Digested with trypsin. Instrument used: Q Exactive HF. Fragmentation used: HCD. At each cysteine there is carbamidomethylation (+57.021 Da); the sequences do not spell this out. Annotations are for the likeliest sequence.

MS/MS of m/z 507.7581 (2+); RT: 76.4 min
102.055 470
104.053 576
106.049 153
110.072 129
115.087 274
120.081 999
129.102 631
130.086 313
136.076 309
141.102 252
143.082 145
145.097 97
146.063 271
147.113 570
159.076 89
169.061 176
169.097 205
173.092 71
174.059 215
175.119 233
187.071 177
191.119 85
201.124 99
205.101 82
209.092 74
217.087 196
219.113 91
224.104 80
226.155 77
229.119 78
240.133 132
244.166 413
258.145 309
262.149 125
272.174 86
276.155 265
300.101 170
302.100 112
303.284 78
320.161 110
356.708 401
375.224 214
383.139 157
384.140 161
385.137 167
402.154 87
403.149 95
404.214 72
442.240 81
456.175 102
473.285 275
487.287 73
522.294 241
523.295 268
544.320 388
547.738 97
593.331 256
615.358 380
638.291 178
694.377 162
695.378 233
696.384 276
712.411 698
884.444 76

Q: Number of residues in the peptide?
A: The peptide has 9 residues.

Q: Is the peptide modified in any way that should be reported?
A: Yes, report acetylation on the N-terminus.

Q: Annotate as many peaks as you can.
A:
m/z 175.12: y1 +R
m/z 473.29: y4 +GIQ
m/z 544.32: y5 +A
m/z 615.36: y6 +A
m/z 712.41: y7 +P
m/z 356.71: y7^2
m/z 174.06: b1 +[Acetyl]-M
m/z 695.38: y7-NH3
m/z 146.06: a1
m/z 240.13: int PAA
m/z 102.06: imm E
m/z 104.05: imm M

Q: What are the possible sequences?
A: [Acetyl]-MEPAAGIQR (firm, 99%)
Likely co-fragmented peptide: EGMTAFVEK/2 at m/z 506.24, with y1 147.11, b2 187.07, y2 276.16, y3 375.22, y4 522.29, y5 593.33, y6 694.38